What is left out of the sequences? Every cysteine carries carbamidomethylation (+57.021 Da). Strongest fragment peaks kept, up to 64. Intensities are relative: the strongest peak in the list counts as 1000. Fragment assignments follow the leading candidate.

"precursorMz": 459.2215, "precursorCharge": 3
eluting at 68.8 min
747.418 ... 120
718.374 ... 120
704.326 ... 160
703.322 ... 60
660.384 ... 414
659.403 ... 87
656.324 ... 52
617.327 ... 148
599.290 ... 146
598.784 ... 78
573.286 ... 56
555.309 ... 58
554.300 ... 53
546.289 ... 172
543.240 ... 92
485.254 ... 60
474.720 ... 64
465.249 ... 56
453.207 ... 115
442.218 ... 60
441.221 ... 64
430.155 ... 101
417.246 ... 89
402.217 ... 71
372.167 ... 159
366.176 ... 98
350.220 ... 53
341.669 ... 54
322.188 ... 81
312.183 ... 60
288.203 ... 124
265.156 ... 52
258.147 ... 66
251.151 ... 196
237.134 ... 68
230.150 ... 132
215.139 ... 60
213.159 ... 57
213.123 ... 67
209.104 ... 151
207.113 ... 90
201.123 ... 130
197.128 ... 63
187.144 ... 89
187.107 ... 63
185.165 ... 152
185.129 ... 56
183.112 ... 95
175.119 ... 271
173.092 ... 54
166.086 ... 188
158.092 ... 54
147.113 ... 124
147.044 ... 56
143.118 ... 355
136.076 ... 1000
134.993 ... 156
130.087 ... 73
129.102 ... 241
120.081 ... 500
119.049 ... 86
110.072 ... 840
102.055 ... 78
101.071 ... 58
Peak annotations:
imm. H: 110.072
imm. F: 120.081
imm. Y: 136.076
y1: 166.086
a2: 207.113
y2: 265.156
int AHL: 322.188
int LHV: 350.220
int DLH: 366.176
b3: 372.167
y3: 402.217
int DLHV: 465.249
b4: 485.254
b5: 599.290
Proposed peptides: {"YAHLNM(+15.99)DLHVF": "80%"}
Measured neutral mass: 1374.643 Da

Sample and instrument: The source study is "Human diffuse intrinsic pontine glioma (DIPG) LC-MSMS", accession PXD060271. Source species: Homo sapiens. Experimental condition: material: cells; extract: anti-Flag immunoprecipitation. The peptides result from digestion with trypsin. Mass spectrometer: Q Exactive HF. Fragmentation method: HCD.